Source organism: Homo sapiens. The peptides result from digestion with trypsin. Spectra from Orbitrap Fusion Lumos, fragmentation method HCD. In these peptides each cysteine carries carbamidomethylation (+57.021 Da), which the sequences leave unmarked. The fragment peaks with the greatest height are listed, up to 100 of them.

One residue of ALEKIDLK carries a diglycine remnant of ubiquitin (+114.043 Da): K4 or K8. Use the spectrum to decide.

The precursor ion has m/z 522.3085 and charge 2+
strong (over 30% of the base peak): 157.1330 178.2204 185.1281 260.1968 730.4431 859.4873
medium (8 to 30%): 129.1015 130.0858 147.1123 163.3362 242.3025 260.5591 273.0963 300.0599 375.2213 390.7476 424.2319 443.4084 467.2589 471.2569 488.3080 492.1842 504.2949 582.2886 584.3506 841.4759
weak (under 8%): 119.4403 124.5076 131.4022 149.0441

Putting the modification on K4 matches y1 at 147.1123, y2 at 260.1968 and y4 at 488.3080; putting it on K8 does not. The modification is placed on K4, which gives ALEK[GG]IDLK.

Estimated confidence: confident, 99%
Interpreted peaks: 147.11 is y1, 260.20 is y2, 375.22 is y3, 488.31 is y4, 730.44 is y5, 859.49 is y6, 185.13 is b2, 129.10 is y1-H2O, 130.09 is y1-NH3, 841.48 is y6-H2O, 157.13 is a2, 471.26 is K[GG]ID internal